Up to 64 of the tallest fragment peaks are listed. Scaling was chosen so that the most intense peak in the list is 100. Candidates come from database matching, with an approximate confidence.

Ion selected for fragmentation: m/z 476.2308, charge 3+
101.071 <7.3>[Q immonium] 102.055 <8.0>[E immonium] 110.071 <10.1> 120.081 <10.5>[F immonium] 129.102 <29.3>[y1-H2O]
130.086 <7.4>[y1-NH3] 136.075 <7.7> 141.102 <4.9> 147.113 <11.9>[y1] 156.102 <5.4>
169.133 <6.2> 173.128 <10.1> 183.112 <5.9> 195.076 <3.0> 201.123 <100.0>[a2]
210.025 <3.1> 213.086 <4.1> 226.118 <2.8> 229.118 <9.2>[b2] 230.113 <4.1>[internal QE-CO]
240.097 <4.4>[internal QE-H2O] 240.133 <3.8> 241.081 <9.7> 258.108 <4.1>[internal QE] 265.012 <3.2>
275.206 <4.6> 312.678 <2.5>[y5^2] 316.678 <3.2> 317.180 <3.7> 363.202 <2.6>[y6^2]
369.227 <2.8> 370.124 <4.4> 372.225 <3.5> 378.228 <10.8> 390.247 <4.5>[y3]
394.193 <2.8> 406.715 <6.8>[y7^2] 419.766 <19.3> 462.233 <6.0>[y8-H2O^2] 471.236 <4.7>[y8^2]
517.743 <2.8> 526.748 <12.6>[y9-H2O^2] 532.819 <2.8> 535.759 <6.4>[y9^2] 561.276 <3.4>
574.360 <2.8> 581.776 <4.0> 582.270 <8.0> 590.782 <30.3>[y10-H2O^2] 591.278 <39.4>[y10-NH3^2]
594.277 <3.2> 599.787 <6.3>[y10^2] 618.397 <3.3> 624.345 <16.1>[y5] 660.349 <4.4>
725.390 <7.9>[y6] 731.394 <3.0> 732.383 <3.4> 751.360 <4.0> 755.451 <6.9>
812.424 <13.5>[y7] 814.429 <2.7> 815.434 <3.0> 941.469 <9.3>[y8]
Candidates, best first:
* DIQEESTFSSRK (prob. 99%)
PTMs: none
Elemental formula: C59H95N17O24
Calculated monoisotopic mass: 1425.6736 Da
Explained intensity: 65%
Bond coverage: 8 of 11
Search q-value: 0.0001
From protein: Leucine-rich PPR motif-containing protein, mitochondrial (LRPPRC, P42704)
Neutral mass: 1425.671 Da
Order not shown by the fragments: D1-I2, F8-S9, S10-R11

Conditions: The material is from Homo sapiens. Experimental condition: material: brain; extract: sarkosyl-insoluble fraction; method: label-free LC-MS/MS, Q Exactive Plus. The peptides result from digestion with trypsin. Fragmentation: HCD.